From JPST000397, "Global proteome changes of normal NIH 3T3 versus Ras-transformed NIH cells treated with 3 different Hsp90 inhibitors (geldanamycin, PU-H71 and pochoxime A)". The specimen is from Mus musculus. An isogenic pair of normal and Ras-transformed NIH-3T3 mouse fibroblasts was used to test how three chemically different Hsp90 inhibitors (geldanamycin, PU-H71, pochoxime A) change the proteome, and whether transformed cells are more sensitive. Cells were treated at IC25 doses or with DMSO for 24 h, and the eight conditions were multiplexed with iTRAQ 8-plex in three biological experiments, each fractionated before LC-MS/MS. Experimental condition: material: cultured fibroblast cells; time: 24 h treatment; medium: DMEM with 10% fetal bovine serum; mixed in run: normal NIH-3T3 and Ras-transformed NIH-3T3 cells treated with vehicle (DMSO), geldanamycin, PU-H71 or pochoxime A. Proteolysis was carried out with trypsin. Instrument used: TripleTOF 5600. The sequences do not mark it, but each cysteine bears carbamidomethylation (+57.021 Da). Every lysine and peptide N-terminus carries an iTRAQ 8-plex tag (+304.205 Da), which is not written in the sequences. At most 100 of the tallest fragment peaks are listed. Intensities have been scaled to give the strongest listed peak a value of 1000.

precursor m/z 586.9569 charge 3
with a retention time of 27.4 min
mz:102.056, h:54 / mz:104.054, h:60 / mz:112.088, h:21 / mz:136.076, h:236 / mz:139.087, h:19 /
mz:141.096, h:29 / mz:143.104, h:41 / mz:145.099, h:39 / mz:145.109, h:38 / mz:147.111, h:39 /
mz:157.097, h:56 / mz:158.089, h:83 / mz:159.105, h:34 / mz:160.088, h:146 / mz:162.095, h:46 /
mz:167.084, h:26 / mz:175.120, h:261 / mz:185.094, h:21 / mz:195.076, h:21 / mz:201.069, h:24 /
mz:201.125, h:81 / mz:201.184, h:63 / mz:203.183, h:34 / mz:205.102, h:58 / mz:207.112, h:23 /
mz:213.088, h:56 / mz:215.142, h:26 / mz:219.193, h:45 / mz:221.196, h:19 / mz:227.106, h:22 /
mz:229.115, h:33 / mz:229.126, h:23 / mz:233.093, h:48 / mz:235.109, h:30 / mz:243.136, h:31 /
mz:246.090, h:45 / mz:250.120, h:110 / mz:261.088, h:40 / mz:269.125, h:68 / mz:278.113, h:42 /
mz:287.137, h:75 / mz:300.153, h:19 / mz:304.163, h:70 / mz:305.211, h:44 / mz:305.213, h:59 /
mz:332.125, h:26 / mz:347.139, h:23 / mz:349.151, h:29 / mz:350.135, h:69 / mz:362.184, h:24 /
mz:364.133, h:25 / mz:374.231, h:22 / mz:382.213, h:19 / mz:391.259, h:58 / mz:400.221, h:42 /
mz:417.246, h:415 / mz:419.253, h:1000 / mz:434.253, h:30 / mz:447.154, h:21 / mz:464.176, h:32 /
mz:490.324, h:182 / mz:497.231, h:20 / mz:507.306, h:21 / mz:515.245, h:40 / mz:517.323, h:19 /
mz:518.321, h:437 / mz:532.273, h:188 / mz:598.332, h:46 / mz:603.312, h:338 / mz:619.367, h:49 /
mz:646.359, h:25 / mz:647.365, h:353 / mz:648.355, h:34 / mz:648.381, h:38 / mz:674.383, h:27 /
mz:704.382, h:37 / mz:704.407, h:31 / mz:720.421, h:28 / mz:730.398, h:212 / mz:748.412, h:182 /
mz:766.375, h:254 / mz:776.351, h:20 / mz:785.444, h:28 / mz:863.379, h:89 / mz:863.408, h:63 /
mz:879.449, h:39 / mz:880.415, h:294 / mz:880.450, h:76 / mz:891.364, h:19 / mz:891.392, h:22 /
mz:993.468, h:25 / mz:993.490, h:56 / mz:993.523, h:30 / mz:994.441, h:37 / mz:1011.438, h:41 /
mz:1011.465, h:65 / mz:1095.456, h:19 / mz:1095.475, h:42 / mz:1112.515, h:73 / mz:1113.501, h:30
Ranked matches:
#1 NVETMNYADIER - almost certain
Mods: only the fixed ones; Elemental formula: C67[13C]7H119N20[15N]O26S; Mass error: -4.1 ppm; Explained intensity: 74%; Source protein: Dihydrolipoyllysine-residue succinyltransferase component of 2-oxoglutarate dehydrogenase complex, mitochondrial (Dlst, Q9D2G2); Protein positions: 335-346; Order not fixed by the main ion series: none
Explained peaks: 419.253 (b1+), 518.321 (b2+), 417.246 (y3+), 647.365 (b3+), 603.312 (y5+), 880.415 (y7+), 175.120 (y1+), 766.375 (y6+), 136.076 (imm(Y)), 730.398 (b4-H2O+), 532.273 (y4+), 490.324 (a2+), 748.412 (b4+), 250.120 (internal-NY-CO), 863.379 (y7-NH3+), 287.137 (y2-NH3+), 1112.515 (y9+), 304.163 (y2+), 350.135 (internal-YAD), 1011.465 (y8+), 104.054 (imm(M)), 305.213 (intact tag), 205.102 (internal-TM-CO), 391.259 (a1+), 993.490 (b6+), 102.056 (imm(E)), 619.367 (a3+), 233.093 (internal-TM), 246.090 (internal-MN), 1095.475 (y9-NH3+), 278.113 (internal-NY), 400.221 (y3-NH3+), 515.245 (y4-NH3+), 879.449 (b5+), 994.441 (y8-NH3+), 464.176 (internal-NYAD), 243.136 (internal-IE), 235.109 (internal-YA), 349.151 (internal-NYA), 720.421 (a4+), 347.139 (internal-TMN), 207.112 (internal-YA-CO), 112.088 (imm(R-NH3)), 497.231 (y8-H2O++)